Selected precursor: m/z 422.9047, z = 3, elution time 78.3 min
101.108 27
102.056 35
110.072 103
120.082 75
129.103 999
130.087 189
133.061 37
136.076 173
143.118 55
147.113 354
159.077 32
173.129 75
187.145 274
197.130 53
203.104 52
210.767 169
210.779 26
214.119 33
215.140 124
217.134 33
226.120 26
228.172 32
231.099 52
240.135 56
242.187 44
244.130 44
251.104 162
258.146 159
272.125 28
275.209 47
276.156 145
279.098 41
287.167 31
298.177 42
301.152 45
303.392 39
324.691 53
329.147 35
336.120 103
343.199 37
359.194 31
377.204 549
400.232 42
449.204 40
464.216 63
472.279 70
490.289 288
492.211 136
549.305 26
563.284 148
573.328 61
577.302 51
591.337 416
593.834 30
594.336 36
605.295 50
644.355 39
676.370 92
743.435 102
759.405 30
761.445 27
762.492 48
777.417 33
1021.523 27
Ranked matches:
1) VKDYGLTLTEK (prob. 0.99)
Theoretical neutral mass: 1265.6867 Da; Error: +4.4 ppm; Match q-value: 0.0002; Species: Drosophila melanogaster; Measured neutral mass: 1265.692 Da; Order not fixed by the main ion series: V1-K2
Annotated peaks:
147.113	y1
276.156	y2
377.204	y3
490.289	y4
591.337	y5
761.445	y7
228.172	b2
343.199	b3
563.284	b5
676.370	b6
777.417	b7
129.103	y1-H2O
130.087	y1-NH3
258.146	y2-H2O
359.194	y3-H2O
472.279	y4-H2O
573.328	y5-H2O
287.167	y5-H2O++
743.435	y7-H2O
1021.523	y9-H2O
759.405	b7-H2O
187.145	internal LT-CO
197.130	internal LT-H2O
203.104	internal TE-CO
215.140	internal LT
231.099	internal TE
244.130	internal KD
251.104	internal DY-CO
279.098	internal DY
336.120	internal DYG
449.204	internal DYGL
464.216	internal KDYG
101.108	imm. K
102.056	imm. E
136.076	imm. Y

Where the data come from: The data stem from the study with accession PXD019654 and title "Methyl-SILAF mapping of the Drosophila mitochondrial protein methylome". Origin (species): Drosophila melanogaster. Protease: trypsin. For these spectra the fragmentation method was HCD.